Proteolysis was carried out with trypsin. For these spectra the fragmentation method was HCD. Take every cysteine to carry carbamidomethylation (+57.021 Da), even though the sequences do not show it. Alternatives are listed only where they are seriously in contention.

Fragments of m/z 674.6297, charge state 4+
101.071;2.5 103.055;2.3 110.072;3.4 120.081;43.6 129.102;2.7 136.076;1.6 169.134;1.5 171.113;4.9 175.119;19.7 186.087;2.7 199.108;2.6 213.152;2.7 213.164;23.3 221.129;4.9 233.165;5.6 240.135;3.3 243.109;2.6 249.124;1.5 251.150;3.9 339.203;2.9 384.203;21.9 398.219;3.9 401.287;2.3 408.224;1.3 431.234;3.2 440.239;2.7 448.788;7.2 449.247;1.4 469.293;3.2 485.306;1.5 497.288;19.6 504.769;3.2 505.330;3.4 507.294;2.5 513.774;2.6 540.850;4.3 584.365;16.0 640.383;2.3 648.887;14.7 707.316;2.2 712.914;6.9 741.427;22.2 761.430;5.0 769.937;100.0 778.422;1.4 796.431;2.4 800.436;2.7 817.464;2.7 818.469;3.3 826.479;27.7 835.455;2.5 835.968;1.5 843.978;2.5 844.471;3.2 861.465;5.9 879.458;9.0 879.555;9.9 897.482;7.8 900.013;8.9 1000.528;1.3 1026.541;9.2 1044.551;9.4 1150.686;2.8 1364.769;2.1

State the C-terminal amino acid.
It is arginine (R).

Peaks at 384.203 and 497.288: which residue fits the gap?
A residue mass of 113.084, that of leucine or isoleucine (L/I), matches the observed gap of 113.085.

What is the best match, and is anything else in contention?
VFHLPTTTFIGGQESALPLREIIR
Estimated confidence: 0.99
Alternatives: none close

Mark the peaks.
101.071 -> imm Q, 110.072 -> imm H, 120.081 -> imm F, 171.113 -> int IG, 175.119 -> y1, 186.087 -> int GQ, 199.108 -> int PT, 221.129 -> int TF-CO, 243.109 -> int GGQ, 249.124 -> int TF, 251.150 -> int HL, 384.203 -> b3, 398.219 -> int FHL, 401.287 -> y3, 440.239 -> b8-H2O^2, 448.788 -> y7^2, 449.247 -> b8^2, 469.293 -> a4, 497.288 -> b4, 505.330 -> y8^2, 513.774 -> b9-H2O^2, 540.850 -> y9^2, 584.365 -> y10^2, 648.887 -> y11^2, 712.914 -> y12^2, 741.427 -> y13^2, 761.430 -> y14-NH3^2, 769.937 -> y14^2, 778.422 -> b7-H2O, 796.431 -> b7, 826.479 -> y15^2, 897.482 -> b8, 900.013 -> y16^2, 1026.541 -> b9-H2O, 1044.551 -> b9, 1150.686 -> y10-NH3

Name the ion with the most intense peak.
m/z 769.937 corresponds to y14^2, i.e. the last 14 residues (GGQESALPLREIIR), charge 2+.

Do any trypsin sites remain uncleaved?
n = 1; after R20.

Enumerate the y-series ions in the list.
y1, y3, y7, y8, y9, y10, y11, y12, y13, y14, y15 and y16.

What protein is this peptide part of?
2-oxoglutarate dehydrogenase complex component E1 (OGDH, Q02218, Homo sapiens), residues 185 to 208.